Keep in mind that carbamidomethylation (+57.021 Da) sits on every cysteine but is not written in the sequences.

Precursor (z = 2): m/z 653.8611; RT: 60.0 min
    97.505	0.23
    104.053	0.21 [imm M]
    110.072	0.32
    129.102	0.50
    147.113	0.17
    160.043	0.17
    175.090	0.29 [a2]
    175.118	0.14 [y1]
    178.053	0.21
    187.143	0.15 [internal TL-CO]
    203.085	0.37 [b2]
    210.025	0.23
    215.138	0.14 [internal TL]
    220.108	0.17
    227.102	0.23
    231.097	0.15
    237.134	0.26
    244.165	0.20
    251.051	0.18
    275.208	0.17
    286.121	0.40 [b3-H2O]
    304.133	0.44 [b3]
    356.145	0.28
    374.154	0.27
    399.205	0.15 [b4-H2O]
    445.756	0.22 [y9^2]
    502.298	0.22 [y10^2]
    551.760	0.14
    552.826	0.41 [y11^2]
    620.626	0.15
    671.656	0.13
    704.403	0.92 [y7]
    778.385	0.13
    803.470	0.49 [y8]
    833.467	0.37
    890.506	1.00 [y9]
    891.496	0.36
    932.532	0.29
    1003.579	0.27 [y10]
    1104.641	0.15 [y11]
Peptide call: MATLSVGGKTVSR
Certainty: very high, 99%
Modifications: none | Formula: C54H99N17O18S | Monoisotopic mass: 1305.7075 Da | Share of listed intensity explained: 53% | Backbone bonds with an ion: 6 of 12 | Species: Homo sapiens | Observed mass: 1305.708 Da | Order not fixed by the main ion series: M1-A2, G7-S12

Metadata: Species listed for the study: Homo sapiens and Mus musculus. The protein sample was treated with trypsin for digestion. Measurements were performed with Q Exactive as the instrument.